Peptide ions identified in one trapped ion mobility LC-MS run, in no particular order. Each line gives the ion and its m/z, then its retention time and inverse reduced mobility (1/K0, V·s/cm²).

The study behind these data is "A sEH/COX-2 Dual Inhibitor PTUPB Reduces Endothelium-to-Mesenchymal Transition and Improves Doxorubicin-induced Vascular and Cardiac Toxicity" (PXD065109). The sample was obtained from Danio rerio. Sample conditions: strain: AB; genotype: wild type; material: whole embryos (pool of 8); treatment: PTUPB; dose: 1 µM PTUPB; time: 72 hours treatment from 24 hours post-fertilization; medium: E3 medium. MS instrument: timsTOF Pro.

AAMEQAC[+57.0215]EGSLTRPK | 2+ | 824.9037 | 24.7 min | 1.064
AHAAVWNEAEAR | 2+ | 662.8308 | 25.6 min | 0.923
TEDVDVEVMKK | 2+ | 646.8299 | 27.4 min | 0.920
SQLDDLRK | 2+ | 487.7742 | 22.8 min | 0.804
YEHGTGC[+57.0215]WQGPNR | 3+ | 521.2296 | 23.2 min | 0.737
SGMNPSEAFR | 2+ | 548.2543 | 29.9 min | 0.811
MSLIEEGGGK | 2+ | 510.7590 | 29.2 min | 0.802
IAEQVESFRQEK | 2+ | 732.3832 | 26.4 min | 1.012
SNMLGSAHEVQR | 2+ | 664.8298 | 23.7 min | 0.968
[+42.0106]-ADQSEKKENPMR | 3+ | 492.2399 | 19.5 min | 0.755
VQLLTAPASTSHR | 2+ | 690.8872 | 30.0 min | 1.001
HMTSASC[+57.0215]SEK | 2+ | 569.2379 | 0.2 min | 0.842
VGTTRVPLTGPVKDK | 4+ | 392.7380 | 27.0 min | 0.729
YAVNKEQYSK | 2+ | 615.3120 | 19.9 min | 0.884
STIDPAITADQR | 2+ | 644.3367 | 29.3 min | 0.899
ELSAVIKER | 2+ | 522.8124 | 26.7 min | 0.859
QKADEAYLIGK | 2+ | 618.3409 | 27.5 min | 0.902
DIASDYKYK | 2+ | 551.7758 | 24.7 min | 0.858
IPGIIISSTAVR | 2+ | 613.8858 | 64.9 min | 0.905
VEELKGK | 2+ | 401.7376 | 15.1 min | 0.747
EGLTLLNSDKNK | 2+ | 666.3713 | 30.9 min | 0.958
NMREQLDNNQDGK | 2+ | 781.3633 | 20.0 min | 0.976
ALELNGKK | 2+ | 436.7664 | 20.4 min | 0.769
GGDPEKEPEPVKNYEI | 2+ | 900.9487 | 62.4 min | 1.065
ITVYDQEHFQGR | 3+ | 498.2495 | 59.9 min | 0.809
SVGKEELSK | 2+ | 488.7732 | 18.2 min | 0.806
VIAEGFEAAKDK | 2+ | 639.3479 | 26.7 min | 0.960
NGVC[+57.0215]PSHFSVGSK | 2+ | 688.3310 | 26.5 min | 0.939
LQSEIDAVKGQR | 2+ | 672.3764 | 24.8 min | 0.952
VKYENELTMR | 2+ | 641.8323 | 28.1 min | 0.915
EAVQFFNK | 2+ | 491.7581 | 33.7 min | 0.784
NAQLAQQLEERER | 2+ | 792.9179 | 28.4 min | 1.021